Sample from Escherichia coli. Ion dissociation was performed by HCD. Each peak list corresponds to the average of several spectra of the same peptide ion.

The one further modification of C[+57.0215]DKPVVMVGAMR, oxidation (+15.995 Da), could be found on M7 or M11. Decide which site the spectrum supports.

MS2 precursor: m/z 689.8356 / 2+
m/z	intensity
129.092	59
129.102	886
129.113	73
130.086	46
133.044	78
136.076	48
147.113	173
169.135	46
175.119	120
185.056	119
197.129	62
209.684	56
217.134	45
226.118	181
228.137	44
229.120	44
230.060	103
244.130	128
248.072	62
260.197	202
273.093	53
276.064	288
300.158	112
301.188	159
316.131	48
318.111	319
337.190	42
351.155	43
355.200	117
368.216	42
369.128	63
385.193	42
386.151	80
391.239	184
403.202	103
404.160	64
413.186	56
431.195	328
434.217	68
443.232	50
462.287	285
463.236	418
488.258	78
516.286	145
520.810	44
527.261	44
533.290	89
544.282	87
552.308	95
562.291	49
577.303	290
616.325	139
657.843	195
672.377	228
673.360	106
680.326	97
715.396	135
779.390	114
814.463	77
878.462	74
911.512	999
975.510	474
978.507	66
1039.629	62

Checked against y4 at 434.217 and y5 at 533.290: M7 fits, no fit for M11. The modification sits at M7, so the peptide is C[+57.0215]DKPVVM[+15.9949]VGAMR.

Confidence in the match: 98%
Peak identities: [(129.113, "immonium R"), (133.044, "a1"), (175.119, "y1"), (248.072, "a2"), (276.064, "b2"), (386.151, "b3-H2O"), (404.160, "b3"), (434.217, "y4"), (488.258, "y9 2+"), (533.290, "y5"), (552.308, "y10 2+"), (616.325, "y6-CH4SO"), (657.843, "p-CH4SO 2+"), (680.326, "y6"), (715.396, "y7-CH4SO"), (779.390, "y7"), (814.463, "y8-CH4SO"), (878.462, "y8"), (911.512, "y9-CH4SO"), (975.510, "y9")]